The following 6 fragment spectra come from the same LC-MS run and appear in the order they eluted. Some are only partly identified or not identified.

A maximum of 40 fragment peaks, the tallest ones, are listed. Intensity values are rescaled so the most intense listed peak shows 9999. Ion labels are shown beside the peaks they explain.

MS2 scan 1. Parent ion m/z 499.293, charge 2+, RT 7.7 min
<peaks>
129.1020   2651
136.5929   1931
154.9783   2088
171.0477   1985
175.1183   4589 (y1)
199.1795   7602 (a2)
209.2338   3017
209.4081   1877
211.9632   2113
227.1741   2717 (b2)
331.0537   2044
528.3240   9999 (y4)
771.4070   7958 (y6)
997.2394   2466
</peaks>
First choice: LLNEPQKR, fairly confident, 90%
Modifications: none; Backbone bonds with an ion: 3 of 7; From protein: BEN domain-containing protein 3 (BEND3, Q5T5X7); Neutral mass: 996.571 Da; Order not fixed by the main ion series: N3-E4, P5-K7

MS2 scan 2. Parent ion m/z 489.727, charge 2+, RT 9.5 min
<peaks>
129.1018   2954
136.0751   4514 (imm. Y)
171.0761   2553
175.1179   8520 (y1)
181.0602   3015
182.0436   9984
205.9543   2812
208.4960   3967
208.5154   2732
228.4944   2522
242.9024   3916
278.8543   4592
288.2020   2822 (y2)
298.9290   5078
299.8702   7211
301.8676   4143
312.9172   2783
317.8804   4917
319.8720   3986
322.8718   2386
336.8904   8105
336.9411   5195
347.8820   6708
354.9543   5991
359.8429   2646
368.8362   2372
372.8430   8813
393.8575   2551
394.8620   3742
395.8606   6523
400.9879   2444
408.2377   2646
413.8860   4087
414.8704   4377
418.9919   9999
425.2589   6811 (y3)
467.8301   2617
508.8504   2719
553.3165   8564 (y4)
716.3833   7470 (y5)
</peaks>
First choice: DM(ox)YQHLR, confident, 99%
Modifications: oxidation on M2; Backbone bonds with an ion: 5 of 6; From protein: Membrane-bound transcription factor site-1 protease (MBTPS1, Q14703); Neutral mass: 977.439 Da; Order not fixed by the main ion series: D1-M2

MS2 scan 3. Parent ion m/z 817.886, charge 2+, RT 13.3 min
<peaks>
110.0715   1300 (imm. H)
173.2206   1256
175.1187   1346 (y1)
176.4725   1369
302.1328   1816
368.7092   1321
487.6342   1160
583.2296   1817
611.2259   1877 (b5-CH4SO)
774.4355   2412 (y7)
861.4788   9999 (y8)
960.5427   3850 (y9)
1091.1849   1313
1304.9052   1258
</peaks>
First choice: M(ox)M(ox)ENHVSQASVTIR, fairly confident, 85%
Modifications: oxidation on M1 and oxidation on M2; Backbone bonds with an ion: 4 of 13; From protein: von Willebrand factor A domain-containing protein 8 (VWA8, A3KMH1); Neutral mass: 1633.757 Da; Order not fixed by the main ion series: M1-H5, Q8-I13

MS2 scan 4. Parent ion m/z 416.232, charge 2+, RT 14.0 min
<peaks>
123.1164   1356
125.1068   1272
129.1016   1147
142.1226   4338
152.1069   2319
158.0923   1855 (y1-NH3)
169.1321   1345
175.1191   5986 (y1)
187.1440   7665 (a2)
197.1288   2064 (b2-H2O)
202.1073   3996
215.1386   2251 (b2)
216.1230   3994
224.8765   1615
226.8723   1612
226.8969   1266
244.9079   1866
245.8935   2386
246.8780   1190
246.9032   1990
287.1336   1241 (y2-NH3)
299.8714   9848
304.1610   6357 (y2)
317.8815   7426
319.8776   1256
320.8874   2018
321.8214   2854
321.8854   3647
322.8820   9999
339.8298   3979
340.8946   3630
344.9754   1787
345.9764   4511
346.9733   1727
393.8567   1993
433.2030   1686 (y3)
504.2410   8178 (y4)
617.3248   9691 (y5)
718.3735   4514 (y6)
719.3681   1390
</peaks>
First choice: LTIAEER, confident, 98%
Modifications: none; Backbone bonds with an ion: 6 of 6; Neutral mass: 830.449 Da; Order not fixed by the main ion series: none

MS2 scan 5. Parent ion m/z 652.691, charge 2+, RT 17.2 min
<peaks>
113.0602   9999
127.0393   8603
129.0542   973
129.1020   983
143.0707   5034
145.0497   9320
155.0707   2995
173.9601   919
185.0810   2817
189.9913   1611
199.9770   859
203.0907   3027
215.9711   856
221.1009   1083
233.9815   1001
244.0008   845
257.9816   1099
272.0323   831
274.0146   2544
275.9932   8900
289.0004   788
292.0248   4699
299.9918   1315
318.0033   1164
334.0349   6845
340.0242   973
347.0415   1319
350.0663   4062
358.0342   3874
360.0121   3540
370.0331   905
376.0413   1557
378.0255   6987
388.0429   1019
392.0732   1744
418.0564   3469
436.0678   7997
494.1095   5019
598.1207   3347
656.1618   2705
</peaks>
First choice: no reliable match
Neutral mass: 1303.367 Da

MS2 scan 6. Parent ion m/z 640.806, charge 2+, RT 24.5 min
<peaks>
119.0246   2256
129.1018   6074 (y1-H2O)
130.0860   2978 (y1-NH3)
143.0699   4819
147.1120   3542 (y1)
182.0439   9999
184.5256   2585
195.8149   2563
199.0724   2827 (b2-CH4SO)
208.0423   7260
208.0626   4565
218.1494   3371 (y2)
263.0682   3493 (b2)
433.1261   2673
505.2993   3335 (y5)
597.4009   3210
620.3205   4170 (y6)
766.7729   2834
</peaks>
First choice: DM(ox)EGLVDTSVAK, fairly confident, 90%
Modifications: oxidation on M2; Backbone bonds with an ion: 5 of 11; From protein: Tuberin (TSC2, P49815); Neutral mass: 1279.597 Da; Order not fixed by the main ion series: D1-M2, E3-V6, T8-V10

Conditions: Derived from Homo sapiens. Conditions of this sample: treatment: bait MBTPS1 (S1P); extract: co-immunoprecipitation. The proteins had been digested by trypsin. Measured on TripleTOF 5600 (HCD).